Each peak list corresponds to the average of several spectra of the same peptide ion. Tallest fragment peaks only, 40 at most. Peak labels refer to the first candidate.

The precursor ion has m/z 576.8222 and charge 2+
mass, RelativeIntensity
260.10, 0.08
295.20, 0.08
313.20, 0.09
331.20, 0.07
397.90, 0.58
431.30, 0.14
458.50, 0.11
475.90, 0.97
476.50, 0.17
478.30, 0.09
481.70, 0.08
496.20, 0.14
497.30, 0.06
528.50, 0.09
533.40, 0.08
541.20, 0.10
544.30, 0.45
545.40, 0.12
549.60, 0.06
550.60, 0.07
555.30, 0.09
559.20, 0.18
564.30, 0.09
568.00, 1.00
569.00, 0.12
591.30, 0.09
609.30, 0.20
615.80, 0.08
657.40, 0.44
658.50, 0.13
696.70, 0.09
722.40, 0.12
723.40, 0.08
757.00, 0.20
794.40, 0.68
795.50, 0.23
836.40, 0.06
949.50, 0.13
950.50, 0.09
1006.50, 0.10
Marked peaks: 431.30 is y4; 544.30 is y5 +L; 657.40 is y6 +I; 794.40 is y7 +H; 397.90 is y7++; 475.90 is y9++ +GV; 533.40 is y10++ +D; 260.10 is b3 +SDG; 496.20 is b5 +VH; 609.30 is b6 +I; 722.40 is b7 +L; 836.40 is b8 +N; 949.50 is b9 +L; 1006.50 is b10 +G; 591.30 is b6-H2O; 331.20 is a4; 568.00 is parent-H2O++; 497.30 is b5 isotope; 545.40 is y5 isotope; 658.50 is y6 isotope; 795.50 is y7 isotope
Peptide call: SDGVHILNLGK
Estimated confidence: confident, 99%
Elemental formula: C50H85N15O16; Monoisotopic mass: 1151.6299 Da; Backbone bonds with an ion: 10 of 10; Protein match: Small ribosomal subunit protein uS2A (rps001, Q9Y7L8); Species: Schizosaccharomyces pombe

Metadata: The origin of the sample is Schizosaccharomyces pombe. Peptides were fragmented with CID. Expect fragment mass errors of up to 0.5 m/z.